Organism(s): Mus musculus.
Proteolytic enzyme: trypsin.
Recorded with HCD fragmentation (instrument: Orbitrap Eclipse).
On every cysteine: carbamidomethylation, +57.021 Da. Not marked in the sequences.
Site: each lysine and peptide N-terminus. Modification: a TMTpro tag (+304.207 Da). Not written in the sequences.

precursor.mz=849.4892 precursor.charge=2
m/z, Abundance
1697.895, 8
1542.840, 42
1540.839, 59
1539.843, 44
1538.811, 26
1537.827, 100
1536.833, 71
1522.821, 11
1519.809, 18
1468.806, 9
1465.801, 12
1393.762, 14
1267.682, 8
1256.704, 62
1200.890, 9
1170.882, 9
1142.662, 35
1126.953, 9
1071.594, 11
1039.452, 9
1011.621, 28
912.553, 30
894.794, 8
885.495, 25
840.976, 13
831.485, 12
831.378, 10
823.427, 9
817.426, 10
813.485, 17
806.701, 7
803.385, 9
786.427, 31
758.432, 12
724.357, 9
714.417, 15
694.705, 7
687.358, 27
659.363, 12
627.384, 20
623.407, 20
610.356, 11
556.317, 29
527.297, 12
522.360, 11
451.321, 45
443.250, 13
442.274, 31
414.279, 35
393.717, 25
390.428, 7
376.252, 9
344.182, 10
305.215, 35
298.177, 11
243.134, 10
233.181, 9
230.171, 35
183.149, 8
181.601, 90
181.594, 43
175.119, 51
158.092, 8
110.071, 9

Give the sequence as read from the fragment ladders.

Precursor m/z = 849.4892, charge = 2+, neutral mass = 1696.964 Da.

The y ladder begins at 19.018 (water plus a proton) and is read from the C-terminus:
y1 175.119: +156.101 = R
y ion 627.384: +452.265 = unidentified residues
y ion 714.417: +87.033 = S
y ion 813.485: +99.068 = V
y ion 912.553: +99.068 = V
y ion 1011.621: +99.068 = V
y ion 1142.662: +131.041 = M
y ion 1256.704: +114.042 = N
Subtract the last y ion from the whole peptide (MH+): 441.27 = H with the terminal +304.21

b ladder (N-terminus first), start = proton (1.007):
b1 442.274: +441.267 = H with the terminal +304.21
b2 556.317: +114.043 = N
b3 687.358: +131.041 = M
b4 786.427: +99.069 = V
b5 885.495: +99.068 = V
b ion 1071.594: +186.099 = tentatively W, or S + V, order unknown

The steps fix HNMVVVS<452.265>R, where a mass stands for residues that they leave open.

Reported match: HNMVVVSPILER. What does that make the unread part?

PILE weighs 452.263, for the gap of 452.265.
The peptide's calculated mass is 1696.962 Da.

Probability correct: 0.99
Peaks accounted for:
m/z 1256.704: y11+
m/z 175.119: y1+
m/z 305.215: tag ion
m/z 414.279: a1+
m/z 1142.662: y10+
m/z 786.427: b4+
m/z 442.274: b1+
m/z 912.553: y8+
m/z 556.317: b2+
m/z 1011.621: y9+
m/z 687.358: b3+
m/z 885.495: b5+
m/z 627.384: y5+
m/z 813.485: y7+
m/z 714.417: y6+
m/z 840.976: parent-NH3++
m/z 758.432: a4+
m/z 659.363: a3+
m/z 527.297: b7-H2O++
m/z 1071.594: b7+
m/z 610.356: y5-NH3+
m/z 298.177: SPI internal
m/z 110.071: H immonium
m/z 158.092: y1-NH3+